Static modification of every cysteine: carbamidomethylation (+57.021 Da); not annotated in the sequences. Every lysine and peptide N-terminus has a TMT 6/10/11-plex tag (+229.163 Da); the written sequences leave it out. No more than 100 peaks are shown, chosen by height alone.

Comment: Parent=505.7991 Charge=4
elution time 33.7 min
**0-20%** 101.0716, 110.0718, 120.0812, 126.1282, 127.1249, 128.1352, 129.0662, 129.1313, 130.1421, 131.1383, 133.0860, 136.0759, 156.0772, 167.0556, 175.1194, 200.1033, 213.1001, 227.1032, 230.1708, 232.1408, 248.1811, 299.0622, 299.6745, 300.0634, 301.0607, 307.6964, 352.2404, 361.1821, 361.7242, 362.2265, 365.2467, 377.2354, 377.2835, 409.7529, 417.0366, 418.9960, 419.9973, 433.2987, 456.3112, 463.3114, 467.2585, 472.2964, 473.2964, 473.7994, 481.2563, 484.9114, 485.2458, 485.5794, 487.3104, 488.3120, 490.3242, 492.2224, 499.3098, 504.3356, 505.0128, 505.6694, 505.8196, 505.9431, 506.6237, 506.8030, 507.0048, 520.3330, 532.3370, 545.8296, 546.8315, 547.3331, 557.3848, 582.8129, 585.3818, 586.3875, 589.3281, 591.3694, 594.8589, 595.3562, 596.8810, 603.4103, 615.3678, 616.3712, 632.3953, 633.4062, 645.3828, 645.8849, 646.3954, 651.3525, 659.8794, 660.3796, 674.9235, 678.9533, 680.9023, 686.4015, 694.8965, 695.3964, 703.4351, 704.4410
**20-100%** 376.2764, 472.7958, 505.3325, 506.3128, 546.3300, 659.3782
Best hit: EKLDFPEAQQK
ID confidence: high
Close rivals: none found
PTMs: only the fixed ones; Precursor mass error: +3.1 ppm; Explained intensity: 49%; Bond coverage: 6 of 10
Assigned peaks: imm. Q at 101.0716, imm. F at 120.0812, reporter ion at 126.1282, reporter ion at 127.1249, reporter ion at 128.1352, reporter ion at 129.1313, reporter ion at 130.1421, reporter ion at 131.1383, int AQ at 200.1033, int PE at 227.1032, whole tag at 230.1708, y1 at 376.2764, y1 iso1 at 377.2835, b4++ at 472.7958, b4++ iso1 at 473.2964, b4++ iso2 at 473.7994, y2-NH3 at 487.3104, y2-NH3 iso1 at 488.3120, b5++ at 546.3300, b5++ iso1 at 546.8315, b5++ iso2 at 547.3331, b6++ at 594.8589, b6++ iso1 at 595.3562, y3-NH3 at 615.3678, y3-NH3 iso1 at 616.3712, y3 at 632.3953, b7++ at 659.3782, b7++ iso1 at 659.8794, b7++ iso2 at 660.3796, y4-NH3 at 686.4015, b8++ at 694.8965, b8++ iso1 at 695.3964, y4 at 703.4351, y4 iso1 at 704.4410

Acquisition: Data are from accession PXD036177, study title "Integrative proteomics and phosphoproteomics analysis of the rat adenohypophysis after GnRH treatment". Organism: Rattus norvegicus. Conditions of this sample: material: adenohypophysis; multiplexed conditions: negative control and GnRH (gonadorelin) treated. Enzymatic digestion was performed using trypsin. Precursors were fragmented using HCD; instrument: Q Exactive HF.